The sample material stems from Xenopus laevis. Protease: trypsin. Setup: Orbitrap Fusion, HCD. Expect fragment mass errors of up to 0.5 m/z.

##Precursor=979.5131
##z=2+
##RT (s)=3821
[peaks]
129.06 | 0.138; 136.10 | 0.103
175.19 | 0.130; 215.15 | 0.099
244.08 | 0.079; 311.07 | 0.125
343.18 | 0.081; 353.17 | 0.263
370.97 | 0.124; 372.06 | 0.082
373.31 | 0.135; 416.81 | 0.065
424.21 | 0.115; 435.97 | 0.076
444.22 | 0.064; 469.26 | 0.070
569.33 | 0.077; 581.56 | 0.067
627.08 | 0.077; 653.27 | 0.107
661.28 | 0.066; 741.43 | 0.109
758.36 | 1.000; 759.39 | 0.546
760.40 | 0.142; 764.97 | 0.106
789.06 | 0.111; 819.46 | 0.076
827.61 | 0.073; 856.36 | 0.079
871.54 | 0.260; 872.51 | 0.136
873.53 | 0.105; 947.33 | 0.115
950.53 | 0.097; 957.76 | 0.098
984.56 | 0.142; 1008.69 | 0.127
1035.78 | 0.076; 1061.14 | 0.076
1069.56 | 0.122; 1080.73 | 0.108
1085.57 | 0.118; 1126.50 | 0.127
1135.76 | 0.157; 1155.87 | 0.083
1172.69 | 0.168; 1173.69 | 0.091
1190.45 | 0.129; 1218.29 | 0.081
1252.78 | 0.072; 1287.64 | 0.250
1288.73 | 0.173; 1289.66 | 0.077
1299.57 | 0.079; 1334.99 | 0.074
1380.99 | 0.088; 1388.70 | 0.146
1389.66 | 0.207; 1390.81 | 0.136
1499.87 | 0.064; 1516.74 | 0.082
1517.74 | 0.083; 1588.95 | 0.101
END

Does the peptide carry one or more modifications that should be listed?
No, nothing to report.

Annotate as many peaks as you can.
y1 (175.19), y7 (661.28), y8 (758.36), y9 (871.54), y10 (984.56), y11 (1085.57), y12 (1172.69), y13 (1287.64), y14 (1388.70), y15 (1516.74), y8-NH3 (741.43), y15-NH3 (1499.87), b3-H2O (353.17), b4-H2O (424.21), b6-H2O (653.27), b8-NH3 (856.36), b10-H2O (1069.56), a2 (215.15), a3 (343.18), y8 isotope (759.39), y9 isotope (872.51), y12 isotope (1173.69), y13 isotope (1288.73), y15 isotope (1517.74)

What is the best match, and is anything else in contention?
ELQAQTDSTLLPGSLSAAR [0.99]

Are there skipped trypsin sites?
Zero.

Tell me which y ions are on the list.
y1, y7, y8, y9, y10, y11, y12, y13, y14 and y15.

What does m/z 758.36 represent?
At m/z 758.36 the ion is y8, which denotes the last 8 residues (PGSLSAAR), charge 1+.